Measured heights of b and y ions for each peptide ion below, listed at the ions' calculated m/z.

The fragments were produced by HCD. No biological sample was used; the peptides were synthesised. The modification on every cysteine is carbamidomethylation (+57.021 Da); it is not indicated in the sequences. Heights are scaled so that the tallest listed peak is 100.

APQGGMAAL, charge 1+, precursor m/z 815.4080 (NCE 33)
132.102 2 y1+
169.097 28 b2+
203.139 7 y2+
274.176 7 y3+
297.156 26 b3+
354.177 32 b4+
405.217 2 y4+
411.199 48 b5+
519.260 5 y6+
542.239 100 b6+
613.276 96 b7+
647.318 8 y7+
684.313 40 b8+
744.371 48 y8+

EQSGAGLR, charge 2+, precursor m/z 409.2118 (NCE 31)
175.119 27 y1+
258.108 4 b2+
345.224 51 y3+
416.262 21 y4+
473.283 39 y5+
560.315 100 y6+

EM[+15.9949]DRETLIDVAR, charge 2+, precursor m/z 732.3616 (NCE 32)
175.119 46 y1+
246.156 6 y2+
345.224 100 y3+
460.251 14 y4+
536.809 54 y9++
560.253 7 b9++
573.336 12 y5+
594.323 11 y10++
667.840 12 y11++
677.256 1 b5+
686.420 13 y6+
787.467 21 y7+
891.388 2 b7+
916.510 20 y8+
1004.472 2 b8+
1119.499 29 b9+
1218.567 2 b10+
1289.604 4 b11+

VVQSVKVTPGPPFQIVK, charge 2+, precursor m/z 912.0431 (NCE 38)
147.113 51 y1+
199.144 54 b2+
246.181 25 y2+
327.203 63 b3+
359.265 9 y3+
414.235 37 b4+
443.263 7 y8++
546.824 7 b11++
731.445 20 y6+
740.466 26 b7+
828.498 81 y7+
841.514 17 b8+
885.519 27 y8+
982.572 100 y9+
995.588 26 b10+
1083.620 25 y10+
1182.688 14 y11+
1310.783 13 y12+

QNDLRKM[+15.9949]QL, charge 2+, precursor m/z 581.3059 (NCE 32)
132.102 16 y1+
260.160 24 y2+
358.136 30 b3+
407.196 27 y3+
451.729 41 b7++
515.759 100 b8++
517.277 41 y8++
627.321 34 b5+
691.392 33 y5+
755.416 48 b6+
804.476 50 y6+
902.451 34 b7+
919.503 66 y7+
1033.546 31 y8+

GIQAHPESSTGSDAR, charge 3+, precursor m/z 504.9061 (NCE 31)
171.113 24 b2+
175.119 4 y1+
246.156 54 y2+
299.171 7 b3+
303.646 5 y6++
361.183 4 y3+
448.215 10 y4+
503.725 19 y10++
505.237 100 y5+
507.267 8 b5+
572.255 28 y11++
606.284 16 y6+
607.773 16 y12++
671.803 58 y13++
693.316 6 y7+
733.363 4 b7+
780.348 11 y8+
820.395 4 b8+
907.427 3 b9+
909.391 4 y9+
1006.444 55 y10+
1143.503 4 y11+

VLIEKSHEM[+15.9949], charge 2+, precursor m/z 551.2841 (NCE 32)
166.053 73 y1+
213.160 74 b2+
295.096 7 y2+
326.244 5 b3+
388.666 7 y6++
432.155 13 y3+
445.208 49 y7++
468.761 7 b8++
501.750 52 y8++
519.187 22 y4+
647.282 31 y5+
776.324 66 y6+
889.408 100 y7+
1002.492 12 y8+

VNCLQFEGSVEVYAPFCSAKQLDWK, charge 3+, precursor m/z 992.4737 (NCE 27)
214.119 32 b2+
333.192 82 y2+
374.149 98 b3+
487.233 29 b4+
615.292 16 b5+
690.342 43 y11++
725.861 16 y12++
807.393 19 y13++
856.927 12 y14++
921.448 41 y15++
970.982 16 y16++
975.526 13 y8+
1014.498 21 y17++
1043.009 76 y18++
1107.530 33 y19++
1181.065 100 y20++
1245.094 44 y21++
1301.636 23 y22++
1379.678 86 y11+
1381.651 24 y23++
1450.715 39 y12+
1613.778 29 y13+

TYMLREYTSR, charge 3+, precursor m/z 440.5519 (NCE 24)
175.119 1 y1+
265.118 6 b2+
333.176 1 b5++
363.199 1 y3+
396.159 1 b3+
406.206 2 y6++
462.749 12 y7++
526.262 1 y4+
528.269 100 y8++
529.752 1 b8++
609.800 25 y9++
655.305 1 y5+
665.344 1 b5+
794.387 1 b6+

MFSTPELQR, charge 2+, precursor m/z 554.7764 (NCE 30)
175.119 4 y1+
279.116 28 b2+
303.178 2 y2+
321.682 11 y5++
366.148 6 b3+
372.206 2 y6++
416.262 6 y3+
467.196 1 b4+
545.304 3 y4+
642.357 72 y5+
743.405 16 y6+
830.437 100 y7+
977.505 19 y8+

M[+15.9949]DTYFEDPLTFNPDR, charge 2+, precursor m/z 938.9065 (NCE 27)
175.119 10 y1+
263.070 54 b2+
290.146 2 y2+
364.117 36 b3+
387.199 39 y3+
480.251 1 y8++
501.242 34 y4+
527.181 15 b4+
648.310 22 y5+
674.249 13 b5+
675.820 2 y11++
749.358 26 y6+
803.292 7 b6+
807.875 1 y13++
862.442 4 y7+
918.319 15 b7+
959.495 100 y8+
1074.521 42 y9+
1128.455 4 b9+
1203.564 42 y10+
1229.503 3 b10+
1350.632 48 y11+
1376.572 2 b11+
1490.614 2 b12+
1513.696 19 y12+
1614.743 6 y13+
1729.770 1 y14+

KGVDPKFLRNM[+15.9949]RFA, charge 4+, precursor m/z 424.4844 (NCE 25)
186.124 1 b2+
285.192 1 b3+
313.187 1 b6++
400.219 29 b4+
400.222 29 y9+++
405.706 1 y6++
432.573 100 y10+++
462.248 1 y7++
470.915 1 y11+++
522.945 2 y13+++
535.782 13 y8++
599.829 7 y9++
648.356 1 y10++